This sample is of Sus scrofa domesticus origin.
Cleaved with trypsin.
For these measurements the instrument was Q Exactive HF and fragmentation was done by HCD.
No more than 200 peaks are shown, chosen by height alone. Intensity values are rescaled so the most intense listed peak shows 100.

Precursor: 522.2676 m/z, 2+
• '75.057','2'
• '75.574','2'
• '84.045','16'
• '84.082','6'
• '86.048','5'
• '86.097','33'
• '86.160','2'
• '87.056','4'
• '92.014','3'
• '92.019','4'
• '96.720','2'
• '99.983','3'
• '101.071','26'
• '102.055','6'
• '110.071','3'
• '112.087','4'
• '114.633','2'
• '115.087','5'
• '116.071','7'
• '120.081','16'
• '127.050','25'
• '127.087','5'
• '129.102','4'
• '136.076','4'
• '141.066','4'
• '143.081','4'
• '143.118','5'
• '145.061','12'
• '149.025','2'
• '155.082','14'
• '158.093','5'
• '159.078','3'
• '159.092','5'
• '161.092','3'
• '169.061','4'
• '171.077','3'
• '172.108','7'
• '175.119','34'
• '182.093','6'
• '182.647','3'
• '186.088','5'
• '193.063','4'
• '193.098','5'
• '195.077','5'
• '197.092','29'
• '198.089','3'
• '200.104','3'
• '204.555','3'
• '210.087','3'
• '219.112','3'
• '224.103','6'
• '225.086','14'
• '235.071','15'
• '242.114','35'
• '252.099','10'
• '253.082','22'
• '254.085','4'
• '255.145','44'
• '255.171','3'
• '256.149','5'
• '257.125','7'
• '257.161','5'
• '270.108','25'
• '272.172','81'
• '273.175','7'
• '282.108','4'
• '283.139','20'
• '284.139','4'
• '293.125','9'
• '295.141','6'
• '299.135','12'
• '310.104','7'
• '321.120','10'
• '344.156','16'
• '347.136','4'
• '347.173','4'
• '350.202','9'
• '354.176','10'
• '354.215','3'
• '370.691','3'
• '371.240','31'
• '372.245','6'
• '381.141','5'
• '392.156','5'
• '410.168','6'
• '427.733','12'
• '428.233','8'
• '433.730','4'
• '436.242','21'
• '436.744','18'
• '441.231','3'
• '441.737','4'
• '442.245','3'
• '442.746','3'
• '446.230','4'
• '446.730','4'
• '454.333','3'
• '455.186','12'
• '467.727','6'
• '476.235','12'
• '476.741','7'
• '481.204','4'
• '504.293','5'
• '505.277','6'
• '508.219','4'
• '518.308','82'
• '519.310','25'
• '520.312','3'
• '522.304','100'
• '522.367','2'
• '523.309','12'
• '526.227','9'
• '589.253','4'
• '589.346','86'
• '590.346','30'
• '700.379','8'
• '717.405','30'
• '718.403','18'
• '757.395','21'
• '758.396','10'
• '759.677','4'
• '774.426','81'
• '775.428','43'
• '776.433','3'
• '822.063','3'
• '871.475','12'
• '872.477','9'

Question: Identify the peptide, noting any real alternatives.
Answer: [+57.0215]-DPGQAFVPR, 0.85; something else, 0.15

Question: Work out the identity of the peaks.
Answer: 84.045 Q-17 immonium, 101.071 Q immonium, 112.087 R-17 immonium, 120.081 F immonium, 127.087 internal PG-28, 145.061 a1, 155.082 internal PG, 158.093 y1-17, 172.108 internal QA-28, 175.119 y1, 186.088 internal GQ, 200.104 internal QA, 219.112 internal AF, 242.114 a2, 252.099 b2-18, 255.145 y2-17, 256.149 y2-17 M+1, 257.125 internal GQA, 270.108 b2, 272.172 y2, 273.175 y2 M+1, 283.139 internal PGQ, 284.139 internal PGQ M+1, 299.135 a3, 347.173 internal QAF, 354.176 internal PGQA, 354.215 y3-17, 371.240 y3, 372.245 y3 M+1, 427.733 y8-17^2, 428.233 y8-17^2 M+1, 436.242 y8^2, 436.744 y8^2 M+1, 455.186 b4, 508.219 b5-18, 518.308 y4, 519.310 y4 M+1, 520.312 y4 M+2, 526.227 b5, 589.346 y5, 590.346 y5 M+1, 700.379 y6-17, 717.405 y6, 718.403 y6 M+1, 757.395 y7-17, 758.396 y7-17 M+1, 774.426 y7, 775.428 y7 M+1, 776.433 y7 M+2, 871.475 y8, 872.477 y8 M+1

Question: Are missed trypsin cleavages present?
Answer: Missed sites: 0.

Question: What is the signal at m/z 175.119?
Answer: m/z 175.119: y1, the last residue (R), charge 1+.